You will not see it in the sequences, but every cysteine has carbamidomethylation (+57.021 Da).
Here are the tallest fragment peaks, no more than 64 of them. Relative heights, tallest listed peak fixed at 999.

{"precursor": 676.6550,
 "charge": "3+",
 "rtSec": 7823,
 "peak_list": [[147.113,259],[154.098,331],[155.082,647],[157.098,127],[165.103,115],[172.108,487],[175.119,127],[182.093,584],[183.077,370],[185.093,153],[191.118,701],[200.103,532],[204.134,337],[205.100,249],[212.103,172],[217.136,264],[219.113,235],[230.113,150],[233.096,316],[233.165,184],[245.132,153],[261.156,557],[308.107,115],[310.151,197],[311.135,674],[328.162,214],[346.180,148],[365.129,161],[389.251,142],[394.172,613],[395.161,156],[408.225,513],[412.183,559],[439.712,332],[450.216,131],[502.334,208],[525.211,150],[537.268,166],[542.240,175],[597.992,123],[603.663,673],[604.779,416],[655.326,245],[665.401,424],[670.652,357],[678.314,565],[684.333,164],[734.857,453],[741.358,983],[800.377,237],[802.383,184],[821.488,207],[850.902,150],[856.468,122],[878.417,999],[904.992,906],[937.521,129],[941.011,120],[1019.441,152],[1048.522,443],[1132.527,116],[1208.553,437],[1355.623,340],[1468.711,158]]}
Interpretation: QAQTMLFCGIHGFEFGGK (high)
Modified residues: only the fixed ones | Calculated mass: 2026.9393 Da | Matched intensity: 67% | Bond coverage: 15 of 17 | Protein: Uncharacterized protein (LtaPh_2209500, A0A640KGX4) | Location: 1109-1126 | Protein's organism: Leishmania tarentolae | Measured neutral mass: 2026.943 Da | Order not shown by the fragments: Q1-A2, G9-I10
Labelled peaks: 147.113 is y1; 204.134 is y2; 261.156 is y3; 408.225 is y4; 537.268 is y5; 684.333 is y6; 741.358 is y7; 878.417 is y8; 439.712 is y8++; 1048.522 is y10; 1208.553 is y11; 604.779 is y11++; 1355.623 is y12; 678.314 is y12++; 1468.711 is y13; 734.857 is y13++; 800.377 is y14++; 850.902 is y15++; 200.103 is b2; 328.162 is b3; 182.093 is b2-H2O; 183.077 is b2-NH3; 310.151 is b3-H2O; 311.135 is b3-NH3; 412.183 is b4-NH3; 542.240 is b5-H2O; 655.326 is b6-H2O; 1019.441 is b9-H2O; 1132.527 is b10-H2O; 172.108 is a2; 670.652 is parent-H2O+++; 205.100 is TM-CO internal; 212.103 is QT-H2O internal; 217.136 is ML-CO internal; 230.113 is QT internal; 233.096 is TM internal; 245.132 is ML internal; 308.107 is FC internal; 346.180 is TML internal; 365.129 is FCG internal
Likely co-fragmented peptide: FAPFDRVEKDGVYILTR/3 at m/z 676.03, with 175.119 is y1; 219.113 is b2; 389.251 is y3; 502.334 is y4; 665.401 is y5; 821.488 is y7

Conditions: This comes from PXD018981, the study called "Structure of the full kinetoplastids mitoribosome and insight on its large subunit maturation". The study's record names Leishmania tarentolae and Trypanosoma cruzi cruzi. Digest: trypsin. Data acquired on Q Exactive.